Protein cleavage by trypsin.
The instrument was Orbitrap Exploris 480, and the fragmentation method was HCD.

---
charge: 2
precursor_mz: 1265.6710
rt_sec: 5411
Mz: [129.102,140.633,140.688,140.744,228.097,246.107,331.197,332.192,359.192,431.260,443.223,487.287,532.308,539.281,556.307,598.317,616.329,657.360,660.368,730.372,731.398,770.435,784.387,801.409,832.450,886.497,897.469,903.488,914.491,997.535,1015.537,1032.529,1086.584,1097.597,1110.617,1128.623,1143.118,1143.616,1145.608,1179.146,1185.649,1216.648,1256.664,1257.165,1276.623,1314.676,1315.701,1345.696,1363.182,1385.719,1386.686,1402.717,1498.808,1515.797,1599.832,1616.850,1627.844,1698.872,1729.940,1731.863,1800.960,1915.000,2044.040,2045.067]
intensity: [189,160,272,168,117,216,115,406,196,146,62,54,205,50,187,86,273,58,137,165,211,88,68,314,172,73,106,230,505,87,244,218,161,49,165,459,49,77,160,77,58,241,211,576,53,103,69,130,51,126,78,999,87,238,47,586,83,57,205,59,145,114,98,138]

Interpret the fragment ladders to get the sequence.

Precursor (2+) at m/z 1265.6710: neutral mass 2529.327 Da.

Starting from water plus a proton (19.018), the y series reads from the C-terminus:
y 332.192: +313.174 = an unread stretch
y 431.260: +99.068 = V
y 532.308: +101.048 = T
y 660.368: +128.060 = Q
y 731.398: +71.030 = A
y 832.450: +101.052 = T
y 903.488: +71.038 = A
y 1032.529: +129.041 = E
y 1145.608: +113.079 = L/I
y 1216.648: +71.040 = A
y 1345.696: +129.048 = E
y 1402.717: +57.021 = G
y 1515.797: +113.080 = L/I
y 1616.850: +101.053 = T
y 1729.940: +113.090 = L/I
y 1800.960: +71.020 = A
y 1915.000: +114.040 = N
y 2044.040: +129.040 = E
Whole peptide (MH+) minus the last y ion: 486.29 = an unread stretch

b-ion ladder, read starting at the N-terminus, from a single proton (1.007):
b 246.107: +245.100 = a gap that may be M + N (this step gives no order)
b 359.192: +113.085 = L/I
b 487.287: +128.095 = K
b 616.329: +129.042 = E
b 730.372: +114.043 = N
b 801.409: +71.037 = A
b 914.491: +113.082 = L/I
b 1015.537: +101.046 = T
b 1128.623: +113.086 = L/I
b 1185.649: +57.026 = G
b 1314.676: +129.027 = E
b 1385.719: +71.043 = A
b 1498.808: +113.089 = L/I
b 1627.844: +129.036 = E
b 1698.872: +71.028 = A

The steps fix [245.100]LKENALTLGEALEATAQTV[313.174], where a mass stands for residues that they leave open. Any L could be I.

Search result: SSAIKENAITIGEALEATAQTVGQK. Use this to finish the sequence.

245.100: SSA, 245.101 by calculation
313.174: GQK, 313.175 by calculation
Its calculated mass is 2529.329 Da, and the precursor gives 2529.327.

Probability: 0.99
Identified fragments:
1402.717,y_14
1616.850,y_16
1257.165,parent-17(2+)
914.491,b_9
1128.623,b_11
332.192,y_3
801.409,b_8
616.329,b_6
1015.537,b_10
1216.648,y_12
1515.797,y_15
903.488,y_9
1032.529,y_10
246.107,b_3
1256.664,parent-18(2+)
731.398,y_7
532.308,y_5
1729.940,y_17
359.192,b_4
129.102,y_1-18
832.450,y_8
730.372,b_7
1110.617,b_11-18
1086.584,y_21(2+)
1145.608,y_11
431.260,y_4
1800.960,y_18
660.368,y_6
1345.696,y_13
1385.719,b_14
228.097,b_3-18
331.197,a_4
1915.000,y_19
897.469,b_9-17
1314.676,b_13
2044.040,y_20
997.535,b_10-18
1498.808,b_15
598.317,b_6-18
1627.844,b_16
1143.616,y_22(2+) M+1
886.497,a_9
784.387,b_8-17
443.223,internal KENA
1185.649,b_12
1698.872,b_17
487.287,b_5
1143.118,y_22(2+)
1599.832,y_16-17